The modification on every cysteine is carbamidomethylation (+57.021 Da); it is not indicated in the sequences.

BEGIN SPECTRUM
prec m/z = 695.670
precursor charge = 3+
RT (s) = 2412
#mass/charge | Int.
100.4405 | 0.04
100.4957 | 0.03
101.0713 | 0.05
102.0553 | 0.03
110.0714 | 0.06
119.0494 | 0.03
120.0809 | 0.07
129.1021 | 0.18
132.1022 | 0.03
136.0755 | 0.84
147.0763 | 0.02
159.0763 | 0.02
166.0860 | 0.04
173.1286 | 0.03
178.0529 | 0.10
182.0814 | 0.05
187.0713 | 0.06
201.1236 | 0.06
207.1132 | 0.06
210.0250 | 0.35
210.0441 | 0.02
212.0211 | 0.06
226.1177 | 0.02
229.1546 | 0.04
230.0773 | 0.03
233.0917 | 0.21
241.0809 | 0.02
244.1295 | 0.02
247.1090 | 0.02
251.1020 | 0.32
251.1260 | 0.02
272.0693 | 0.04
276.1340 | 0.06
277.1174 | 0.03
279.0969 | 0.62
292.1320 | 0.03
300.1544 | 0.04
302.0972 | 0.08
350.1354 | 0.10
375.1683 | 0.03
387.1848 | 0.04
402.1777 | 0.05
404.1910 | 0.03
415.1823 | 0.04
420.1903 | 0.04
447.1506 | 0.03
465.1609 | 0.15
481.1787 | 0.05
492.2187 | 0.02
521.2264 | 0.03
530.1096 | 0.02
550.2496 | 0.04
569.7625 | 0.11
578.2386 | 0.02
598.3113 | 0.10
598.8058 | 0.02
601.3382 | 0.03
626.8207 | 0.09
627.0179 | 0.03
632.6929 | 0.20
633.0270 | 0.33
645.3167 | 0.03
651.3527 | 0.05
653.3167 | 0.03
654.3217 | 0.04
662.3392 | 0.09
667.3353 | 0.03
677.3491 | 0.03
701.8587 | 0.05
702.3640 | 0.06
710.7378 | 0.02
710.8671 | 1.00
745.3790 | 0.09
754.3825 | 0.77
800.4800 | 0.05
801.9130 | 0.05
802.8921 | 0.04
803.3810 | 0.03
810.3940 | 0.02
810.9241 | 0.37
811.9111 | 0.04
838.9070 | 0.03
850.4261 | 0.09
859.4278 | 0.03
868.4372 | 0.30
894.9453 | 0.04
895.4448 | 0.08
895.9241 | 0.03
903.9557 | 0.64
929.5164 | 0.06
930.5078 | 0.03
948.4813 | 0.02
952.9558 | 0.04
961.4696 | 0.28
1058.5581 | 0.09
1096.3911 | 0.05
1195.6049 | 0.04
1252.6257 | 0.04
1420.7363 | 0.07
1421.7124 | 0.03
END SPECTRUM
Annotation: 132.1022 -> y1 +L | 601.3382 -> y6 | 800.4800 -> y8 +AK | 929.5164 -> y9 +E | 1058.5581 -> y10 +E | 1195.6049 -> y11 +H | 598.3113 -> y11(2+) | 1252.6257 -> y12 +G | 626.8207 -> y12(2+) | 662.3392 -> y13(2+) +A | 1420.7363 -> y14 +P | 710.8671 -> y14(2+) | 754.3825 -> y15(2+) +S | 810.9241 -> y16(2+) +L | 868.4372 -> y17(2+) +D | 903.9557 -> y18(2+) +A | 961.4696 -> y19(2+) +D | 279.0969 -> b2 +YD | 350.1354 -> b3 +A | 465.1609 -> b4 +D | 578.2386 -> b5 +L | 701.8587 -> y14-H2O(2+) | 745.3790 -> y15-H2O(2+) | 801.9130 -> y16-H2O(2+) | 859.4278 -> y17-H2O(2+) | 894.9453 -> y18-H2O(2+) | 895.4448 -> y18-NH3(2+) | 952.9558 -> y19-NH3(2+) | 447.1506 -> b4-H2O | 251.1020 -> a2 | 550.2496 -> a5 | 159.0763 -> internal DA-CO | 173.1286 -> internal LS-CO | 187.0713 -> internal DA | 201.1236 -> internal LS | 226.1177 -> internal PAG | 300.1544 -> internal ADL | 302.0972 -> internal DAD | 387.1848 -> internal ADLS | 415.1823 -> internal DADL | 492.2187 -> internal PAGHE | 101.0713 -> imm(Q) | 102.0553 -> imm(E) | 110.0714 -> imm(H) | 136.0755 -> imm(Y) | 702.3640 -> y14-H2O(2+) iso1
Suggested sequence: YDADLSPAGHEEAKRGGQAL
Confidence: confident, 99%
PTMs: none; Monoisotopic mass: 2083.9923 Da; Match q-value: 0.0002; Precursor neutral mass: 2083.988 Da

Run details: The sample originates from Homo sapiens. Cleaved with chymotrypsin. Instrument used: Q Exactive Plus. Fragmentation used: HCD.